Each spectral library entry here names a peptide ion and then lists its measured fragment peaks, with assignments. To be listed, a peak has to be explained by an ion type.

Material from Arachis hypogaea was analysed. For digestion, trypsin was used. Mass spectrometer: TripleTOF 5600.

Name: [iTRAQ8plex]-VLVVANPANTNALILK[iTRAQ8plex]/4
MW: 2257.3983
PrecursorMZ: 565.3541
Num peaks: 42
169.10 41 internal PA
171.11 12 internal VA
186.09 41 internal AN
188.10 12 internal NT-CO
198.09 17 internal NT-H2O
199.18 37 internal LI-CO
212.10 20 internal NP
216.10 70 internal NT
227.17 11 internal LI
269.12 12 internal ANT-H2O
283.14 128 internal ANP
285.15 19 internal VAN
287.14 31 internal ANT
305.21 96 intact tag
312.13 11 internal NTN-H2O
330.14 14 internal NTN
376.28 53 a1+
384.19 39 internal PANT
401.18 35 internal ANTN
404.28 678 b1+
451.31 583 y1+
489.36 36 a2+
498.23 34 internal PANTN
517.36 866 b2+
569.27 107 internal PANTNA
588.44 60 a3+
616.43 999 b3+
677.48 175 y3+
715.50 316 b4+
786.54 197 b5+
790.56 24 y4+
900.58 312 b6+
997.63 26 b7+
1051.64 46 b8-NH3+
1068.67 31 b8+
1165.69 17 b9-NH3+
1266.74 40 b10-NH3+
1283.76 36 b10+
1358.83 12 y10+
1380.78 17 b11-NH3+
1451.82 69 b12-NH3+
1468.84 111 b12+
Certainty: 99%

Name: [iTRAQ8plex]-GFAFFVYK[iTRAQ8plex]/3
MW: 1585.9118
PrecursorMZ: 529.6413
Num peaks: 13
136.07 395 Y immonium
362.23 561 b1+
451.31 697 y1+
509.31 845 b2+
552.34 248 a3+
580.34 999 b3+
614.38 655 y2+
699.41 205 a4+
713.44 66 y3+
727.41 641 b4+
860.53 41 y4+
874.48 164 b5+
973.53 57 b6+
Certainty: 99%

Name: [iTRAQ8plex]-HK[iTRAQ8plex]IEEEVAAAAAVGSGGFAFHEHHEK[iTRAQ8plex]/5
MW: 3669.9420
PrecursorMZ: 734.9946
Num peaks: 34
110.07 336 H immonium
143.08 114 internal AA
214.12 86 internal AAA
305.21 292 intact tag
414.18 72 internal FHE
415.91 63 b5+++
442.27 158 b1+
451.31 349 y1+
491.95 127 b7+++
562.35 77 y2-H2O+
580.35 195 y2+
623.37 150 b5++
717.43 164 y3+
843.98 254 b10++
854.47 193 y4+
872.44 113 y13++
874.57 235 b2+
915.02 76 b12++
921.95 105 y14++
959.65 84 a3+
983.51 88 y5+
987.67 168 b3+
1116.69 177 b4+
1120.57 124 y6+
1267.63 176 y7+
1338.65 128 y8+
1374.78 843 b6+
1473.85 458 b7+
1544.88 999 b8+
1599.81 191 y11+
1615.92 603 b9+
1725.83 72 y13-H2O+
1743.81 240 y13+
1758.02 190 b11+
Certainty: 99%